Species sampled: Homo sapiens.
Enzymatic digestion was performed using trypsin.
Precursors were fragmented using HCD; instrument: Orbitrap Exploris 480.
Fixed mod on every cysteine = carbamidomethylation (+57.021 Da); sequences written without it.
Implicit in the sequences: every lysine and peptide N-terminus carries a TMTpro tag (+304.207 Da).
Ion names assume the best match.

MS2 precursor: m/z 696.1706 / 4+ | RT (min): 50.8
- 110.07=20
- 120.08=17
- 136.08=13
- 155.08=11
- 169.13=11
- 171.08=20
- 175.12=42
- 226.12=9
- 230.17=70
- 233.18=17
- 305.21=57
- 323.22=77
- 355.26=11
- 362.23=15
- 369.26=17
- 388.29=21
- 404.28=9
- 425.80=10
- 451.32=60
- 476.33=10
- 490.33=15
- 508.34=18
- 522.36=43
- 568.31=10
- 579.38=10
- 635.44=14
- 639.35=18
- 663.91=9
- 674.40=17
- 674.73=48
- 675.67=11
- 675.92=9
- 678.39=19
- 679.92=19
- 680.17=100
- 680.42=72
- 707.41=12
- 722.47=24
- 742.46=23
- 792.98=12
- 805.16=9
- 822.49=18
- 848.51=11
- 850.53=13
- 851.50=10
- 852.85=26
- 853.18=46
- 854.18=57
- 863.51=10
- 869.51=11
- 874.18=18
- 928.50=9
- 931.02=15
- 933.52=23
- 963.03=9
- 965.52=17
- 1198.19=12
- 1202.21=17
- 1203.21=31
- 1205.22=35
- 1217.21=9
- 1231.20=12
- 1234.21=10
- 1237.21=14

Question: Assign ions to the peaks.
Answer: 451.32 (y1), 522.36 (y2), 635.44 (y3), 722.47 (y4), 850.53 (y5), 742.46 (y8++), 792.98 (y9++), 369.26 (b1++), 425.80 (b2++), 490.33 (b3++), 680.17 (precursor-CH4SO++++), 305.21 (intact tag), 680.42 (precursor-CH4SO++++ 13C)

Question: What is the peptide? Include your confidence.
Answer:
1. KLEAM[+15.9949]TNSKQSIAK	confident, 99%

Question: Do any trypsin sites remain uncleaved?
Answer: The number of missed sites is 2: after K1 and K9.

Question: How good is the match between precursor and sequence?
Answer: The error is -1.6 ppm relative to the theoretical m/z of 696.1717.